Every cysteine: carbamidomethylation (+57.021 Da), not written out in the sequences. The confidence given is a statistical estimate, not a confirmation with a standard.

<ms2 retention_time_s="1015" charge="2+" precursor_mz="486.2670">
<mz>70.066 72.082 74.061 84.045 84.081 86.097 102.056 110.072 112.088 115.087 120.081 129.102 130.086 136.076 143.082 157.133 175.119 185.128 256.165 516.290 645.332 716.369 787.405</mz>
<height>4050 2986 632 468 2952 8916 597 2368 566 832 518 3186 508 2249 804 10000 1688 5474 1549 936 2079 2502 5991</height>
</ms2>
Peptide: ALAAENNLR, probability 0.99
Formula: C40H70N14O14; Calculated mass: 970.5196 Da; Mass error: -0.2 ppm; Matched intensity: 69%; Cleavages seen: 5 of 8; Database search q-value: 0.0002; Taxon: Caulobacter vibrioides; Observed mass: 970.519 Da; Residues the ladder does not order: A1-L2, N6-L8
Peak identities:
m/z 157.13: a2
m/z 86.10: L/I immonium
m/z 787.41: y7
m/z 185.13: b2
m/z 716.37: y6
m/z 645.33: y5
m/z 175.12: y1
m/z 256.17: b3
m/z 516.29: y4
m/z 115.09: internal AA-CO
m/z 143.08: internal AA
m/z 102.06: E immonium
m/z 112.09: R-NH3 immonium
m/z 84.05: E-H2O immonium

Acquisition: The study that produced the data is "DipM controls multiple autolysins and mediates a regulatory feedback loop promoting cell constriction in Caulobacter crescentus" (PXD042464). Sample organism: Caulobacter vibrioides. Conditions of this sample: strain: NA1000 derivative; material: cells; extract: anti-FLAG co-immunoprecipitation after formaldehyde crosslinking. Enzymatic digestion was performed using trypsin. Mass spectrometer Q Exactive Plus, fragmentation HCD.